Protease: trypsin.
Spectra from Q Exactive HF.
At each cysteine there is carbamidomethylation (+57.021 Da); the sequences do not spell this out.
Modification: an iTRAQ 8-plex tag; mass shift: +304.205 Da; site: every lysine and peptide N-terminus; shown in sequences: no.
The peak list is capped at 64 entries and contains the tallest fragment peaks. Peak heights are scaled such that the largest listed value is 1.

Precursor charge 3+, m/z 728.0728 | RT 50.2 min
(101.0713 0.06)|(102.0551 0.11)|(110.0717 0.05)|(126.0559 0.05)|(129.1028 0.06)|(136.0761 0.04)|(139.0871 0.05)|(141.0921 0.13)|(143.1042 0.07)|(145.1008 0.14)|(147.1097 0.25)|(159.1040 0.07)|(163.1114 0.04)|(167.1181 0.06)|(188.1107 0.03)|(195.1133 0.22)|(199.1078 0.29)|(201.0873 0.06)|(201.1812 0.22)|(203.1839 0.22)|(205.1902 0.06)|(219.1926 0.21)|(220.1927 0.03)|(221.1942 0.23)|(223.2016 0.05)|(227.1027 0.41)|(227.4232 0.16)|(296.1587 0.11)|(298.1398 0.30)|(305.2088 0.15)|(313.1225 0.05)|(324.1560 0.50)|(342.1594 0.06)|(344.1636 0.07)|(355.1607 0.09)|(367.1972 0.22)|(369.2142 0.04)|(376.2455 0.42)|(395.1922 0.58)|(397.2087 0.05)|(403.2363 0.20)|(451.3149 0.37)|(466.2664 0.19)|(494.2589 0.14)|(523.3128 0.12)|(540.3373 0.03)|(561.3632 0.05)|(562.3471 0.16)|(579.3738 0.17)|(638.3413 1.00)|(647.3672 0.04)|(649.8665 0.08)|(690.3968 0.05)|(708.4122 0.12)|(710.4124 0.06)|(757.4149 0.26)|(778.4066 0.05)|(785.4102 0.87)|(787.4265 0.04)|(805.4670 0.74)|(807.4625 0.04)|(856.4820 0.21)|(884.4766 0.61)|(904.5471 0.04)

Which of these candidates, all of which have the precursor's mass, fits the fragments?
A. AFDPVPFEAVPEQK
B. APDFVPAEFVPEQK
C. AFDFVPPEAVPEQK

Which one? C, AFDFVPPEAVPEQK. The matched b and y ions number 9 for A, 7 for B and 12 for C.

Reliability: 0.99
Peaks accounted for: 101.07 (Q immonium), 102.06 (E immonium), 167.12 (int. PP-CO), 195.11 (int. PP), 199.11 (int. PE-CO), 201.09 (int. EA), 227.10 (int. PE), 298.14 (int. PEA), 305.21 (cleaved tag), 324.16 (int. PPE), 355.16 (int. PEQ), 376.25 (b_1), 395.19 (int. PPEA), 397.21 (int. PEAV), 403.24 (y_4 2+), 451.31 (y_1), 494.26 (int. PPEAV), 523.31 (b_2), 561.36 (y_2-H2O), 562.35 (y_2-NH3), 579.37 (y_2), 638.34 (b_3), 649.87 (y_9 2+), 690.40 (y_3-H2O), 708.41 (y_3), 757.41 (a_4), 785.41 (b_4), 805.47 (y_4), 856.48 (a_5), 884.48 (b_5), 904.55 (y_5)